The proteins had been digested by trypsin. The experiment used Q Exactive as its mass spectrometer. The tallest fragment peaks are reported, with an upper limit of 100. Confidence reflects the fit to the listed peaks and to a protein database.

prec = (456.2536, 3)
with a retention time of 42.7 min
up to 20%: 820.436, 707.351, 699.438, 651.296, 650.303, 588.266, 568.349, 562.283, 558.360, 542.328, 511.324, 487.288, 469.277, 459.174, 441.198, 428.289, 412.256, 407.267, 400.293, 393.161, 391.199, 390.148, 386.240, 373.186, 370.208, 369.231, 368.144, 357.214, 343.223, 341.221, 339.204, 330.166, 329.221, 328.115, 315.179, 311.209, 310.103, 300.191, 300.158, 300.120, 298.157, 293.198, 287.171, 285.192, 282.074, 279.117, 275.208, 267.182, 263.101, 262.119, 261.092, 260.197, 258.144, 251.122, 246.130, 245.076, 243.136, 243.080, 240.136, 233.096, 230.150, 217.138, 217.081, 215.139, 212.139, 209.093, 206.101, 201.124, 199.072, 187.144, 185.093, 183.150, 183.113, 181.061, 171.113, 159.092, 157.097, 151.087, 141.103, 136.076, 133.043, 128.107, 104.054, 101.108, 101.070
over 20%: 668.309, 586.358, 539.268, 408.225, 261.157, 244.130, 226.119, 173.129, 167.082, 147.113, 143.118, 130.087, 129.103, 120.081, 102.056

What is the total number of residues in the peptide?
12 residues long.

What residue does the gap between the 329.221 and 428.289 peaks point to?
The distance between the peaks is 99.068, which fits the residue mass of valine (V), 99.068.

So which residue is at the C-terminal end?
The residue is lysine (K).

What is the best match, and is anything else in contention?
KTVVTGIEMFNK
Assignment confidence: secure, 99%

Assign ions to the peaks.
y1-H2O: 129.103
immonium F: 120.081
y2: 261.157
int. TV-CO: 173.129
y1: 147.113
y3: 408.225
b6: 586.358
y1-NH3: 130.087
y4: 539.268
immonium E: 102.056
int. GI-CO: 143.118
y5: 668.309
y2-NH3: 244.130
immonium M: 104.054
int. EM: 261.092
b6-H2O: 568.349
int. TV: 201.124
int. EM-CO: 233.096
b5-H2O: 511.324
y5-H2O: 650.303
int. MF-CO: 251.122
b3: 329.221
b4: 428.289
int. FN: 262.119
y6++: 391.199
int. IE: 243.136
b2: 230.150
int. GI: 171.113
int. IE-CO: 215.139
a6: 558.360
int. MF: 279.117
a1: 101.108
b7: 699.438
int. EM-H2O: 243.080
int. TV-H2O: 183.113
int. VVTG: 357.214
int. TVV: 300.191
b2-H2O: 212.139
int. VTG-H2O: 240.136
b3-H2O: 311.209
int. GIE: 300.158
int. MFN: 393.161
a4: 400.293
int. VTG: 258.144
b7-H2O++: 341.221

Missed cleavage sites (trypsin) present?
The missed-cleavage count is 1, with no cut after K1.

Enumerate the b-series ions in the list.
b2, b3, b4, b6 and b7.